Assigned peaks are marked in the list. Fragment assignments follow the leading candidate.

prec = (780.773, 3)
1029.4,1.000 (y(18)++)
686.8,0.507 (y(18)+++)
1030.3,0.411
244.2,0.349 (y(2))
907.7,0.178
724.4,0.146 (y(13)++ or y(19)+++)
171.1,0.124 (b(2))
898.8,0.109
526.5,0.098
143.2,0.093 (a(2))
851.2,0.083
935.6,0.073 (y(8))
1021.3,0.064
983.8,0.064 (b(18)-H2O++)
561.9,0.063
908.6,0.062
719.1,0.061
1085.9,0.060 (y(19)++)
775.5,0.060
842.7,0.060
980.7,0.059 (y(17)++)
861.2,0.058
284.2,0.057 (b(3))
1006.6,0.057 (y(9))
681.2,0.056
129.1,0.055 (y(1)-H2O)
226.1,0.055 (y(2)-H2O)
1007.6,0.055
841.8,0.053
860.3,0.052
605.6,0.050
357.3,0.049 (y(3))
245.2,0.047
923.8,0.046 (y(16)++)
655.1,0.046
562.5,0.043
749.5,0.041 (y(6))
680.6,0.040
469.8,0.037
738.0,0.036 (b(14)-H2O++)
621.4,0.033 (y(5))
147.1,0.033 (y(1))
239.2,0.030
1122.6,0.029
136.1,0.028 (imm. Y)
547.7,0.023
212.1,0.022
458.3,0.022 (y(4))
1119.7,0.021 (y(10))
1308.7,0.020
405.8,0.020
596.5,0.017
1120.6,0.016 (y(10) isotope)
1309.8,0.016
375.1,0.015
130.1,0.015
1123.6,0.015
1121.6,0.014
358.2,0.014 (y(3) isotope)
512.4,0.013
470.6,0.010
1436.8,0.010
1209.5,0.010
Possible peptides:
#1 GIIPNKNRAEQLASVQYTLPK [very strong]
PTMs: none
Formula: C104H174N30O31
Calculated monoisotopic mass: 2339.2961 Da
Observed mass: 2339.297 Da

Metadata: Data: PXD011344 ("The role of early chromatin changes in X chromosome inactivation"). Organism(s): Mus musculus. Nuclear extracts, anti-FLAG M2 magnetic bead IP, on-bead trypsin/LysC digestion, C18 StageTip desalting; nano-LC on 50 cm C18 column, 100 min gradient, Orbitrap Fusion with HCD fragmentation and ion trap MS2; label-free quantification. Experimental condition: strain: TX1072 female embryonic stem cell line or derived clone; material: embryonic stem cell nuclear extract; extract: anti-FLAG immunoprecipitation, on-bead digest. Enzyme: trypsin. These are HCD spectra acquired on Orbitrap Fusion. Fragments were measured at unit resolution, so match them within 0.5 m/z.